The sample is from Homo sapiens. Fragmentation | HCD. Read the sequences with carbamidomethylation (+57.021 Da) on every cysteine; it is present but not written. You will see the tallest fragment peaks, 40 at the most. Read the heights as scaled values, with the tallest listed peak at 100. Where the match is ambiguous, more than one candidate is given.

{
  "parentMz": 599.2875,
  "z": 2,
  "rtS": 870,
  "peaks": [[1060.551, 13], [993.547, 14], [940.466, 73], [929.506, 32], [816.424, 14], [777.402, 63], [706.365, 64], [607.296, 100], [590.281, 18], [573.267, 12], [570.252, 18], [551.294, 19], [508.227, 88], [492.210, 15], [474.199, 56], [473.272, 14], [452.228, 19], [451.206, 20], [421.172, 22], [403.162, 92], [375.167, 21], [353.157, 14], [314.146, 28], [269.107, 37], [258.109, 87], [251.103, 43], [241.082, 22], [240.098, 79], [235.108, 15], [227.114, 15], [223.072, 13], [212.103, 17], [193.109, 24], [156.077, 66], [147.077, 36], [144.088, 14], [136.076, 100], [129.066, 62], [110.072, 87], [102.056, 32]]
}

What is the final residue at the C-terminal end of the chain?
Histidine, i.e. H.

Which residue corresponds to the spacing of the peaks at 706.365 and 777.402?
The observed gap, 71.037, agrees with the residue mass of alanine (A), 71.037.

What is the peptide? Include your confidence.
EQYAVVGHSAH
Assignment confidence: very high, 99%

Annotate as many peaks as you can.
{"102.06": "a1", "110.07": "immonium H", "136.08": "immonium Y", "156.08": "y1", "227.11": "y2", "235.11": "int(YA)", "240.10": "b2-H2O", "241.08": "b2-NH3", "258.11": "b2", "314.15": "y3", "353.16": "int(GHSA)", "403.16": "b3-H2O", "421.17": "b3", "451.21": "y4", "474.20": "b4-H2O", "492.21": "b4", "508.23": "y5", "573.27": "b5-H2O", "590.28": "precursor-H2O^2+", "607.30": "y6", "706.37": "y7", "777.40": "y8", "940.47": "y9"}

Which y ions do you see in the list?
y1, y2, y3, y4, y5, y6, y7, y8 and y9.